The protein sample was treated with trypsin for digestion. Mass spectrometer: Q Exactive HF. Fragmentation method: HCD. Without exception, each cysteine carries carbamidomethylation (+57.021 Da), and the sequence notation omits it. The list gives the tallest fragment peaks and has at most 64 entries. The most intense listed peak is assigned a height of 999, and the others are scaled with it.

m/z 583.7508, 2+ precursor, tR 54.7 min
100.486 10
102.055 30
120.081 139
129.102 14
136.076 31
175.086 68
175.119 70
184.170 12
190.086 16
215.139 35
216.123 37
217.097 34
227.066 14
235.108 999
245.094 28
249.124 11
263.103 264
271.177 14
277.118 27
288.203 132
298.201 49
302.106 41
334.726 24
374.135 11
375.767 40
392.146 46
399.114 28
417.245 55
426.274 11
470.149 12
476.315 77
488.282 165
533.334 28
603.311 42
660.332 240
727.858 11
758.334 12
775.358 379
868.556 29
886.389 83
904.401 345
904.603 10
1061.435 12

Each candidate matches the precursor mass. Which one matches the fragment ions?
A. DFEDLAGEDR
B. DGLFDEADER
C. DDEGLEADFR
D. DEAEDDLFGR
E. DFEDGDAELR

E, i.e. DFEDGDAELR.

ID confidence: very high
Fragment annotation:
102.055,imm. E
120.081,imm. F
175.119,y1
235.108,a2
245.094,b2-H2O
249.124,int(FE-CO)
263.103,b2
271.177,y2-NH3
277.118,int(FE)
288.203,y2
374.135,b3-H2O
392.146,b3
417.245,y3
488.282,y4
603.311,y5
660.332,y6
758.334,y7-NH3
775.358,y7
886.389,y8-H2O
904.401,y8